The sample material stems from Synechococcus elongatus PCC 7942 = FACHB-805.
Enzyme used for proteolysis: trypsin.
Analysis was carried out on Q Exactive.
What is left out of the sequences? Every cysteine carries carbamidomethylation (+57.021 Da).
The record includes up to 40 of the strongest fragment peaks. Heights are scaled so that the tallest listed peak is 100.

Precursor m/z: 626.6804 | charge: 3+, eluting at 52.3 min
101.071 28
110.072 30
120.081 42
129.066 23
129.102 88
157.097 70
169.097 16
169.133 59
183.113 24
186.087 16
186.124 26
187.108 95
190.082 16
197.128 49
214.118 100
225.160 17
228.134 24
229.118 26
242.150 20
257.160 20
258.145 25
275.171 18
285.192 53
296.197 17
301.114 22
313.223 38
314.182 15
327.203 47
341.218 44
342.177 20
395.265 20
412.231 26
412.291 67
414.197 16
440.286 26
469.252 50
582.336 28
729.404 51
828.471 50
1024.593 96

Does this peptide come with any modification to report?
No reportable modification.

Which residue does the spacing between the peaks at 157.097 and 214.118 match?
The gap is 57.021, which matches glycine (G), residue mass 57.021.

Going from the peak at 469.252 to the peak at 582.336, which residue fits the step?
Taking the difference yields 113.084, in agreement with leucine or isoleucine (L/I), residue mass 113.084.

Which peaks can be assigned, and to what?
275.171,y2
412.231,y3
469.252,y4
582.336,y5
729.404,y6
828.471,y7
1024.593,y9
157.097,b2
214.118,b3
257.160,y2-H2O
258.145,y2-NH3
129.102,a2
186.124,a3
129.066,internal GA
169.133,internal PV-CO
186.087,internal GQ
197.128,internal PV
228.134,internal VGA
229.118,internal LD
242.150,internal GAL
296.197,internal PVV
301.114,internal DGQ
341.218,internal VGAL
414.197,internal LDGQ
101.071,imm(Q)
110.072,imm(H)
120.081,imm(F)

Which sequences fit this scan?
VGGVGALDGQPVVFLGHQK (very strong)

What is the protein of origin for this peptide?
Acetyl-coenzyme A carboxylase carboxyl transferase subunit alpha (accA, Q54766), residues 105 to 123.

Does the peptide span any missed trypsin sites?
Missed cleavages: none.

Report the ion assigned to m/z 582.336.
The peak at m/z 582.336 belongs to y5, i.e. the last 5 residues (LGHQK), charge 1+.

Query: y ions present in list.
y2, y3, y4, y5, y6, y7 and y9.